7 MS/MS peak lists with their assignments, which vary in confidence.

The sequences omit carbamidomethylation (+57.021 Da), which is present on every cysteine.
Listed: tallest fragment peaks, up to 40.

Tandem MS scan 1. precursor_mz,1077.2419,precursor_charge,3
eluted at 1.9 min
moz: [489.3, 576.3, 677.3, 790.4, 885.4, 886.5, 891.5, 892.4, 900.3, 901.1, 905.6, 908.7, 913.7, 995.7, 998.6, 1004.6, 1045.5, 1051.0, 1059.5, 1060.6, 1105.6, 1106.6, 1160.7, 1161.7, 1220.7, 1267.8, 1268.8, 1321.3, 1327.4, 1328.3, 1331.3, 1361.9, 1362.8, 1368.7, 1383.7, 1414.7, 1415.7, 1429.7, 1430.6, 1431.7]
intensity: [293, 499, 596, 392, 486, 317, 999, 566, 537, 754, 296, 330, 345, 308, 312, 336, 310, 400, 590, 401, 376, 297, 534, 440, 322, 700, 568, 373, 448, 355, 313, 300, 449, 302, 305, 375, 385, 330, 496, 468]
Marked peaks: {"y4+": 489.3, "y5+": 576.3, "y6+": 677.3, "y7+": 790.4, "y8+": 891.5, "y8+ isotope": 892.4, "y17++": 908.7, "b19++": 913.7, "y9+": 1004.6, "y10+": 1105.6, "y10+ isotope": 1106.6, "b25++": 1220.7, "y26++": 1331.3, "b15+": 1414.7}
Peptide candidates:
1) LDVAGITGPVAAYSVP[Oxidation]ANIGELTLTLTSEVNK, 25%
2) LDVAGITGP[Oxidation]VAAYSVPANIGELTLTLTSEVNK, 10%
The site of the modification is ambiguous.

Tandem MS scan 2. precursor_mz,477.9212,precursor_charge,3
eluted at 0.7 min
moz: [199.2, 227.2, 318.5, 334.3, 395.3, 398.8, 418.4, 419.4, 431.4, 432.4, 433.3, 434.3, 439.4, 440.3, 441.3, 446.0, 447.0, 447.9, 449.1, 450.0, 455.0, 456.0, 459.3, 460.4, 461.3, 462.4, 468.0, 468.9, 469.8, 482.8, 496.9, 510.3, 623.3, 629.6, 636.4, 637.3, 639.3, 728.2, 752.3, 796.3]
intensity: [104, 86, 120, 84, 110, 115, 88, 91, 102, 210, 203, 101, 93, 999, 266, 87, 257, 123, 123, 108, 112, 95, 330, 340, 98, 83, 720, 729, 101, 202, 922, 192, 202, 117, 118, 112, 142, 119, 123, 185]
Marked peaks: {"b7++": 398.8, "y4+": 440.3, "y4+ isotope": 441.3, "y9++ or b9++": 496.9, "b12++": 629.6, "y6+": 636.4, "b7+": 796.3}
Peptide candidates:
1) PVENVEQPVPAPR, 30%

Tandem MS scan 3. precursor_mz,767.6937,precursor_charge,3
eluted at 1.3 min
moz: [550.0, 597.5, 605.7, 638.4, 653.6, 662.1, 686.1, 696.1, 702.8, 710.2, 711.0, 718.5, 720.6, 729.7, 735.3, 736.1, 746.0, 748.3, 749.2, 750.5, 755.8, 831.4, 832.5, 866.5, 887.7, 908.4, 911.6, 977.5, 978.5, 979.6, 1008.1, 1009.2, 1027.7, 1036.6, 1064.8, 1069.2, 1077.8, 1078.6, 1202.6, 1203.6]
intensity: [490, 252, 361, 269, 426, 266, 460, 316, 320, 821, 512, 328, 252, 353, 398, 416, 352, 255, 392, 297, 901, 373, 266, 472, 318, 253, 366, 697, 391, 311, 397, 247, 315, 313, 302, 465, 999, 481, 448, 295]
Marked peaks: {"y5+": 638.4, "b12++": 662.1, "y13++": 696.1, "b13++": 718.5, "b6+": 748.3, "y7+": 866.5, "b7+": 911.6, "b18++": 1027.7, "y9+": 1036.6}
Peptide candidates:
1) VNEDE[Methyl]M[Oxidation]YPGEAGIDIYNLTK, 15%
2) VNE[Methyl]DEM[Oxidation]YPGEAGIDIYNLTK, 15%
The site of the modification is ambiguous.

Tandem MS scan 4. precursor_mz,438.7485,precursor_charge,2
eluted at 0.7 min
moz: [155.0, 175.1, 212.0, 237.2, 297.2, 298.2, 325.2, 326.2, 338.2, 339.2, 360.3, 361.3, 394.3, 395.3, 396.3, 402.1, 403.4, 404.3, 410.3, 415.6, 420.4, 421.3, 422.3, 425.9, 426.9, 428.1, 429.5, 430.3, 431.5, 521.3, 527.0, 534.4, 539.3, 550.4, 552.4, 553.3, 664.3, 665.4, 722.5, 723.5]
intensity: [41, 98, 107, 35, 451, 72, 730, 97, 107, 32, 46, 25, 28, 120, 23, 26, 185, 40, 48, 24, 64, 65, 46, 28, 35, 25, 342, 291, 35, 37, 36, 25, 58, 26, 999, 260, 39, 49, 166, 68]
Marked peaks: {"b2+": 155.0, "y1+": 175.1, "b3+": 212.0, "a4+": 297.2, "b4+": 325.2, "y2+": 338.2, "a5+": 410.3, "p-H2O++": 429.5, "b6-H2O+": 521.3, "y4-H2O+": 534.4, "b6+": 539.3, "y4+": 552.4, "y4+ isotope": 553.3, "y5+": 665.4, "y6+": 722.5, "y6+ isotope": 723.5}
Peptide candidates:
1) [Delta:H(2)C(2)]-AGGLLTYR, 80%

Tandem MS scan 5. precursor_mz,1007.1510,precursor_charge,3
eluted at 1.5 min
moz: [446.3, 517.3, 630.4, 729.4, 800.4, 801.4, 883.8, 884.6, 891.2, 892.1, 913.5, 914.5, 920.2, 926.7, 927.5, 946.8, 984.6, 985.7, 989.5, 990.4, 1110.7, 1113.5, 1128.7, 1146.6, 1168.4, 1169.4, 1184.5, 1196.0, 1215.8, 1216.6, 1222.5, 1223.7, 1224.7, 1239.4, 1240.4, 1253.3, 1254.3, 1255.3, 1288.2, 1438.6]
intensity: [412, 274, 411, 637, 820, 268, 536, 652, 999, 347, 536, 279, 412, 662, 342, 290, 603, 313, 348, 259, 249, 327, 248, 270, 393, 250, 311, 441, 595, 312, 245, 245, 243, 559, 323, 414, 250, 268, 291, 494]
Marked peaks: none
Peptide candidates: not identified

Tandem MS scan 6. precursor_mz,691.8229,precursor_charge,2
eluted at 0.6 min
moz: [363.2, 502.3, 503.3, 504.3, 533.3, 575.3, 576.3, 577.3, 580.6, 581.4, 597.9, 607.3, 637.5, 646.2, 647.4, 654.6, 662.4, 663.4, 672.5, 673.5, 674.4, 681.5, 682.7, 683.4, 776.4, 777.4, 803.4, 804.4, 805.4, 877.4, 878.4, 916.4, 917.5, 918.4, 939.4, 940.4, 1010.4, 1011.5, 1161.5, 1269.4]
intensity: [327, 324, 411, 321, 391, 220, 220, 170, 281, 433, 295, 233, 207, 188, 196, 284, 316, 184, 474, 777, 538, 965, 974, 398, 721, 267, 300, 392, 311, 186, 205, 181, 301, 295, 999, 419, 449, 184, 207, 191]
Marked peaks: {"y3+": 363.2, "y5+": 533.3, "y11-H2O++": 597.9, "b6+": 607.3, "y6+": 662.4, "p-H2O++": 682.7, "y7+": 776.4, "y7+ isotope": 777.4, "y8+": 939.4, "y8+ isotope": 940.4, "y9+": 1010.4, "y9+ isotope": 1011.5, "y12+": 1269.4}
Peptide candidates:
1) IGSDAYNQ[Deamidated]GLSEK, 90%
2) IGSDAYN[Deamidated]QGLSEK, 5%
The site of the modification is ambiguous.
Bond coverage: 7 of 12
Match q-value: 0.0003

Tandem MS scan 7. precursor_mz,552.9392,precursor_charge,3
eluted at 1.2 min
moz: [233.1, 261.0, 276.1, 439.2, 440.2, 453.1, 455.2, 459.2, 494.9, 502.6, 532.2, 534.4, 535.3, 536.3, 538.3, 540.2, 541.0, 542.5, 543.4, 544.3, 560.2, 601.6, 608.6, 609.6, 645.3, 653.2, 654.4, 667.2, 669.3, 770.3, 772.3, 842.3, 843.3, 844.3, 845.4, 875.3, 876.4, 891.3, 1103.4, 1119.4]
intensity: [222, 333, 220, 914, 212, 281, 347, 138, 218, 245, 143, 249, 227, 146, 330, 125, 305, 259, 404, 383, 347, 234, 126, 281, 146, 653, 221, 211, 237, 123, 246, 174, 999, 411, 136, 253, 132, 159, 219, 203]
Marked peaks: none
Peptide candidates: unassigned

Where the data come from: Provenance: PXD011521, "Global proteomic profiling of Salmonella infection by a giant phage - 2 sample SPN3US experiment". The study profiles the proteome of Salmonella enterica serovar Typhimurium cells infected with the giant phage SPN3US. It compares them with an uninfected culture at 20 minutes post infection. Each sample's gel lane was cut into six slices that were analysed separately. Digestion of the proteins employed trypsin. Tandem mass spectra were obtained on LTQ Orbitrap Velos. Fragments were measured at unit resolution, so match them within 0.5 m/z.